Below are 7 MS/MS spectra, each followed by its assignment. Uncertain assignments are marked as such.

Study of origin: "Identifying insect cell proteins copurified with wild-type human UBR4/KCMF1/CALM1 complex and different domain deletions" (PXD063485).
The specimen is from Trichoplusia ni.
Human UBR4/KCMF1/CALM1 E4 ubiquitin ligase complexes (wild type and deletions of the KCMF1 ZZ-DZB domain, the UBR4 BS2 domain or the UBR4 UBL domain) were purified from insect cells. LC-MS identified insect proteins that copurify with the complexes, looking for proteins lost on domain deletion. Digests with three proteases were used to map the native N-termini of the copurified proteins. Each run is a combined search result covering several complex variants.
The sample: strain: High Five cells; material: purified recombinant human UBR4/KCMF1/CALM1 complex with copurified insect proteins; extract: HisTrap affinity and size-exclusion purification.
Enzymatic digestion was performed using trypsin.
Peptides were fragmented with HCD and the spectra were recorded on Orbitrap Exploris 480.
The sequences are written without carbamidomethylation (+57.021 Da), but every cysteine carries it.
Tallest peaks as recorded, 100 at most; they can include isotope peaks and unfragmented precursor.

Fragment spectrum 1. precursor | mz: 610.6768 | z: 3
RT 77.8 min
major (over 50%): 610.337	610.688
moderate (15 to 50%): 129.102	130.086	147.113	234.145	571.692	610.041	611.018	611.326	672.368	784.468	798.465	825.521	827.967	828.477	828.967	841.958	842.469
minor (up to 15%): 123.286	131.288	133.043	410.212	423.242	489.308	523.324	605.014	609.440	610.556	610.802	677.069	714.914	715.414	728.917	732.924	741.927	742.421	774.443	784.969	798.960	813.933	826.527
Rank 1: not identified

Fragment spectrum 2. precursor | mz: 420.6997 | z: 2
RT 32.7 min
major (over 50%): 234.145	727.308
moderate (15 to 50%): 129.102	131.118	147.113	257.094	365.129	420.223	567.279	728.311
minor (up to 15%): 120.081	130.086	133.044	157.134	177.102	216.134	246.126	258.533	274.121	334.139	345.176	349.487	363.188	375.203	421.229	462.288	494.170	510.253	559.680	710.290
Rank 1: ICGFESK (prob. 99%)
Assignments: 120.081 = immonium F, 129.102 = y1-H2O, 130.086 = y1-NH3, 133.044 = immonium C(cam), 147.113 = y1, 216.134 = y2-H2O, 234.145 = y2, 246.126 = a2, 274.121 = b2, 334.139 = internal-GFE, 345.176 = y3-H2O, 363.188 = y3, 365.129 = internal-CGF, 494.170 = internal-CGFE, 510.253 = y4, 567.279 = y5, 710.290 = y6-NH3, 727.308 = y6, 728.311 = y6 13C

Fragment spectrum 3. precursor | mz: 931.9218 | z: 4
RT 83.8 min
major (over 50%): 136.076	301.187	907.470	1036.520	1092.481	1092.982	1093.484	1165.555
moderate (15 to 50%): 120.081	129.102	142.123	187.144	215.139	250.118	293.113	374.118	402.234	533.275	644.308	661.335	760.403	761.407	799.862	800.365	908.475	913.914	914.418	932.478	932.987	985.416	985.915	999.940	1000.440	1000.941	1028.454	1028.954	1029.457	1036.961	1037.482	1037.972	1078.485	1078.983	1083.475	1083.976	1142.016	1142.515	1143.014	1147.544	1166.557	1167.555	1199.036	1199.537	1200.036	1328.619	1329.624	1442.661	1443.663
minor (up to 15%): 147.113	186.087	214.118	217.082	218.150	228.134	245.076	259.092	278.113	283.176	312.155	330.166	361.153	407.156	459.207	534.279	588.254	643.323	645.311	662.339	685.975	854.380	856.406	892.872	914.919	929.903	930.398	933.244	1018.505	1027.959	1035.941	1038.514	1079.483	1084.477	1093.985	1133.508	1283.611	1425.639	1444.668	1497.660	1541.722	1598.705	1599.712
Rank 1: not identified

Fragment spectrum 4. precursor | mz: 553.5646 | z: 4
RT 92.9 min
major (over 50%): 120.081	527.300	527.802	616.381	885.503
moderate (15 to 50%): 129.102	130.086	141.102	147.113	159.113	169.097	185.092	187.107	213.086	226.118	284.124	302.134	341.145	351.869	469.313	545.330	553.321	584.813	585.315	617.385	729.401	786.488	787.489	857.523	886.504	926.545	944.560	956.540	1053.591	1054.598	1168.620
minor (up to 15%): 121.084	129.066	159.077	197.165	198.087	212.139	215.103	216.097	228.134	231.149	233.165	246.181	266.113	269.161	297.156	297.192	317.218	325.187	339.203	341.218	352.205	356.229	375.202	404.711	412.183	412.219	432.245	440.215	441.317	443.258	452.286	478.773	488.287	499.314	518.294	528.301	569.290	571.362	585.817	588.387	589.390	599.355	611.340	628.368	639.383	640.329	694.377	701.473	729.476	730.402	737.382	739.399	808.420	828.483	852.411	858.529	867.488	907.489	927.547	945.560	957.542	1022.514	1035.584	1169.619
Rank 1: no confident match

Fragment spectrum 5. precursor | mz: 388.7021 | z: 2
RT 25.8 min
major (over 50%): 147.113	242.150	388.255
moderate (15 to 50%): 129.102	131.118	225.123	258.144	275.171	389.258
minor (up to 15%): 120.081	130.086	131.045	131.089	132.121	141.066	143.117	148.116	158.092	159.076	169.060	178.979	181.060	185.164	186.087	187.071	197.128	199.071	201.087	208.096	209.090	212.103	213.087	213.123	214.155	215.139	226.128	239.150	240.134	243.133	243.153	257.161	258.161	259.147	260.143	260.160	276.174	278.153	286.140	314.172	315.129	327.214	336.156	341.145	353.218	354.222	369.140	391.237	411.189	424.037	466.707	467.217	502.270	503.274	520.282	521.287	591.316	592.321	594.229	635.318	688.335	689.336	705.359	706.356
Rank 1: ANAELMK (prob. 95%)
Assignments: 129.102 = y1-H2O, 130.086 = y1-NH3, 131.089 = y1-NH3 13C, 147.113 = y1, 148.116 = y1 13C, 158.092 = a2, 169.060 = b2-NH3, 186.087 = b2, 260.143 = y2-H2O, 278.153 = y2, 314.172 = internal-AEL, 315.129 = internal-NAE, 369.140 = b4-NH3, 391.237 = y3, 502.270 = y4-H2O, 520.282 = y4, 521.287 = y4 13C, 591.316 = y5, 592.321 = y5 13C, 688.335 = y6-NH3, 689.336 = y6-NH3 13C, 705.359 = y6

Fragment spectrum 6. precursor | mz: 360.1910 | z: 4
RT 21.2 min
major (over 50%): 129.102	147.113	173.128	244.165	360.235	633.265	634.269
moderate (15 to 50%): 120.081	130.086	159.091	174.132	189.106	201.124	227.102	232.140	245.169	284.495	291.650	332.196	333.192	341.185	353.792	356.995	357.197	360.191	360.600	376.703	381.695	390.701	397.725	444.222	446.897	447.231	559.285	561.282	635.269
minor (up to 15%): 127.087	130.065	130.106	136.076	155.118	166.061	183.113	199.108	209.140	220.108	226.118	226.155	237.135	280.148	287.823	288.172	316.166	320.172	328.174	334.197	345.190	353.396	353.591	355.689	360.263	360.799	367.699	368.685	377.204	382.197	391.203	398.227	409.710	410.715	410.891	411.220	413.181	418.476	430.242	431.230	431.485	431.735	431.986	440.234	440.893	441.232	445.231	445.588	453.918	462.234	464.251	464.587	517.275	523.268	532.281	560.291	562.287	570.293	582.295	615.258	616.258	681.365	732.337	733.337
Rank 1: VHRCKPTPEWK (prob. 99%)
Assignments: 129.102 = y1-H2O, 130.086 = y1-NH3, 130.106 = y1-H2O 13C, 147.113 = y1, 159.091 = immonium W, 209.140 = a2, 237.135 = b2, 280.148 = y4^2, 316.166 = y2-NH3, 333.192 = y2, 334.197 = y2 13C, 341.185 = b5^2, 355.689 = parent-H2O^4, 360.191 = parent^4, 413.181 = internal-PEW, 431.230 = b7-H2O^2, 431.735 = b7-H2O^2 13C, 440.234 = b7^2, 444.222 = y3-H2O, 445.231 = internal-RCK, 446.897 = y10^3, 447.231 = y10^3 13C, 462.234 = y3, 559.285 = y4, 560.291 = y4 13C, 582.295 = internal-HRCK, 681.365 = b5

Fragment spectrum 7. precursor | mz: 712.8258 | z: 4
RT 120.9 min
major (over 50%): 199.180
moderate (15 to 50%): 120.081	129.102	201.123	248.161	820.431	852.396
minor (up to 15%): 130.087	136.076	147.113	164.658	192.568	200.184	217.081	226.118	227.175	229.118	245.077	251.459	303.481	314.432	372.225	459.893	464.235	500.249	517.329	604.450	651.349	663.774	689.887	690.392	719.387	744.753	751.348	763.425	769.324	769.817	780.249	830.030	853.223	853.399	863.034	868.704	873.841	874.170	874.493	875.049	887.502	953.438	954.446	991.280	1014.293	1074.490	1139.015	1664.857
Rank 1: unidentified